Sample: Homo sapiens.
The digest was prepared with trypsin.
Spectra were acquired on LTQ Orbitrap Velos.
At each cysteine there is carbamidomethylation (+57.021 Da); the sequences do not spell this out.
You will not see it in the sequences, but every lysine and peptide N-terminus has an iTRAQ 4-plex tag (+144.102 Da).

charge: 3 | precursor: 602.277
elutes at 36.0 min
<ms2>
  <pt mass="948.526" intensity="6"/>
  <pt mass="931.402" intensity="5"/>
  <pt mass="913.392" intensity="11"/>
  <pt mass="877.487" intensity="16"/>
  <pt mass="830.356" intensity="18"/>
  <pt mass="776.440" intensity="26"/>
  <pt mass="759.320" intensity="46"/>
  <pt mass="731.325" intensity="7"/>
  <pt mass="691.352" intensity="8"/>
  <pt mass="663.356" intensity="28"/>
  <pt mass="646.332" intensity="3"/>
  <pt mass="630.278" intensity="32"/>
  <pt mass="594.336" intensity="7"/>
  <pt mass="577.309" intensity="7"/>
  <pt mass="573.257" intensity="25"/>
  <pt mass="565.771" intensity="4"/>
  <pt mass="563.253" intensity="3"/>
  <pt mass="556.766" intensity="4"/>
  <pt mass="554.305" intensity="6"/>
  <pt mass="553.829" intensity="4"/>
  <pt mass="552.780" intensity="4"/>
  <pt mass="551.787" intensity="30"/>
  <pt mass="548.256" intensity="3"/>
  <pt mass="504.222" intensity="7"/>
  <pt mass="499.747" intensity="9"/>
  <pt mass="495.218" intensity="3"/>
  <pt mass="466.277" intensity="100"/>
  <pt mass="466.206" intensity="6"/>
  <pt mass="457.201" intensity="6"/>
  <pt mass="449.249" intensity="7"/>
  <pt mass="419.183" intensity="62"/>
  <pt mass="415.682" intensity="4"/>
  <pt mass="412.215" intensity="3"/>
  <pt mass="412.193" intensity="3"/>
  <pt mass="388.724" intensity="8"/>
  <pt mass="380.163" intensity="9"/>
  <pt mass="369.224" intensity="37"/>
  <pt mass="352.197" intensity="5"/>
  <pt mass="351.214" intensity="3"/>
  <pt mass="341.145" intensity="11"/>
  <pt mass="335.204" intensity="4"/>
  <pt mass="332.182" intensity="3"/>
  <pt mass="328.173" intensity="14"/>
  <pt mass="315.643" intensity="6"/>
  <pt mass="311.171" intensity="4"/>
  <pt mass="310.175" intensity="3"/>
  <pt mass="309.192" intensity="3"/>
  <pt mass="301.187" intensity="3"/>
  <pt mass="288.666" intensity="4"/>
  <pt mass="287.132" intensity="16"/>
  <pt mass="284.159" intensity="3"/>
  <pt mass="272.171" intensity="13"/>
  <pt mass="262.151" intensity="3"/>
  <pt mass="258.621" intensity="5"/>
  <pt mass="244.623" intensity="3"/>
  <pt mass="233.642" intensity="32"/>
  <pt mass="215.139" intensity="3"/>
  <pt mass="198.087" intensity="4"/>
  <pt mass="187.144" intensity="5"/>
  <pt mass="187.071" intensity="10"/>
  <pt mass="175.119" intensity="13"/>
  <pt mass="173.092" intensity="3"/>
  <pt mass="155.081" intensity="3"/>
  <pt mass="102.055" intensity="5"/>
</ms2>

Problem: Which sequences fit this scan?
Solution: GGCPGGEATLS[Phospho]QPPPR, 99%

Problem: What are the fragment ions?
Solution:
ion	m/z
y(1)	175.12
y(2)	272.17
y(3)	369.22
y(4)	466.28
y(4)^2	233.64
y(5)	594.34
b(3)	419.18
b(5)	573.26
b(6)	630.28
b(7)	759.32
b(8)	830.36
b(9)	931.40
y(3)-H2O	351.21
y(3)-NH3	352.20
y(4)-NH3	449.25
y(5)-NH3	577.31
y(6)-H3PO4	663.36
y(6)-H3PO4^2	332.18
y(7)-H3PO4	776.44
y(7)-H3PO4^2	388.72
y(8)-H3PO4	877.49
y(9)-H3PO4	948.53
b(9)-H2O	913.39
a(7)	731.33
internal-PG	155.08
internal-AT	173.09
internal-GE	187.07
internal-TL-CO	187.14
internal-TL	215.14
internal-PGGE	341.15
imm. E	102.06